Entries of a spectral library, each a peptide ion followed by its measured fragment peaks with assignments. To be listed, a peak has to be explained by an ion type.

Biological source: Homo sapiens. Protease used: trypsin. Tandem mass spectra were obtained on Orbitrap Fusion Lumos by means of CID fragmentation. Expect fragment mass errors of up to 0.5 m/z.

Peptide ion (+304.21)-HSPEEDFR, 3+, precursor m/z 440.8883
322.07 63 y(2)+
396.47 28 y(6)++
414.27 7 a(1)+
431.60 19 y(7)-H2O++ or y(7)-NH3++
434.80 66 prec-H2O+++
491.13 29 b(6)-H2O++
500.13 100 b(6)++
529.07 13 b(2)+
529.93 4 b(2)+ M+1
Match confidence: 85%